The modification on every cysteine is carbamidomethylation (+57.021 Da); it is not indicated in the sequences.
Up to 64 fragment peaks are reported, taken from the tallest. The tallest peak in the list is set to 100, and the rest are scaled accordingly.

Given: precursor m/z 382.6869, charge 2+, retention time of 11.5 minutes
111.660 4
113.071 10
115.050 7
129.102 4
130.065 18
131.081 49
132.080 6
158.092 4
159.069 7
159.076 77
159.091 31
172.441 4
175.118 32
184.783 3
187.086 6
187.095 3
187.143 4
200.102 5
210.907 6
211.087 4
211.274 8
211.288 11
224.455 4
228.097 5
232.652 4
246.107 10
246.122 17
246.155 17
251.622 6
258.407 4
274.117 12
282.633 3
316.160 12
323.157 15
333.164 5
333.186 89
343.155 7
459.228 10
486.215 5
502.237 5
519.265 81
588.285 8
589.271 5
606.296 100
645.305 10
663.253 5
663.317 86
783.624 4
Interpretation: ASSWSRA [very likely, 90%]
Mods: none
Theoretical neutral mass: 763.3613 Da
Mass error: -2.7 ppm
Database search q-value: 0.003
Termini: one end was not made by the enzyme
Peak assignments:
ion	m/z
a2+	131.081
b2+	159.076
immonium W	159.091
b3-H2O+	228.097
b3+	246.107
int. SW-CO	246.122
y2+	246.155
y4-NH3++	251.622
int. SW	274.117
y3-NH3+	316.160
y3+	333.186
y4-NH3+	502.237
y4+	519.265
y5-H2O+	588.285
y5-NH3+	589.271
y5+	606.296

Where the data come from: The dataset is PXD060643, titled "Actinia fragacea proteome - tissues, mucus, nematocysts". The specimen is from Actinia fragacea. The proteins were cleaved with trypsin. Precursors were fragmented using HCD; instrument: Q Exactive HF.